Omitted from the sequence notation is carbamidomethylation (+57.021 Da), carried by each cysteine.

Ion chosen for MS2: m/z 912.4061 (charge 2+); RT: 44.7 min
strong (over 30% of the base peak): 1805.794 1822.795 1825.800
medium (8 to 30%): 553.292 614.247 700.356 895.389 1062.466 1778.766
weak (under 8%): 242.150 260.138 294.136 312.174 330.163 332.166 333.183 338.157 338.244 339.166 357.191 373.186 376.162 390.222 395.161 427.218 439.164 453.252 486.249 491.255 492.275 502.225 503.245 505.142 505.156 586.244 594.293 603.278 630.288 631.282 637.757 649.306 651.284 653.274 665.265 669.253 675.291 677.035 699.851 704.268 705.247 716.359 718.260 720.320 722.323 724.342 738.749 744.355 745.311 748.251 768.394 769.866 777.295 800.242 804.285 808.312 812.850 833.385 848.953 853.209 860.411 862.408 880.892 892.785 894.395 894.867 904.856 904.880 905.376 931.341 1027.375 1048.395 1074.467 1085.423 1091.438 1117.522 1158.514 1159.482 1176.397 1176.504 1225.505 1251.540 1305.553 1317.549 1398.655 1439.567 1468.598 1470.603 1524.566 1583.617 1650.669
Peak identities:
- 553.292: y5
- 716.359: y6
- 860.411: y8
- 1062.466: y10
- 1176.504: y11
- 1305.553: y12
- 653.274: y12++
- 1468.598: y13
- 242.150: b2
- 1158.514: y11-H2O
- 1159.482: y11-NH3
- 339.166: b3-NH3
- 502.225: b4-NH3
- 630.288: b5-H2O
- 745.311: b6-NH3
- 1091.438: b10-NH3
ID: QLNYENSDGSYTTFGK
Confidence: 90%
Not ruled out: none found
Theoretical neutral mass: 1822.8010 Da
Error: -1.8 ppm
Share of listed intensity explained: 12%
Backbone bonds with an ion: 8 of 15
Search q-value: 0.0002
Precursor neutral mass: 1822.798 Da
Order not fixed by the main ion series: Q1-L2, S7-D8, G9-S10, T12-K16

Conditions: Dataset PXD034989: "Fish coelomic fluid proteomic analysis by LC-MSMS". Peptides were produced with trypsin as the protease. Instrument used: timsTOF Pro.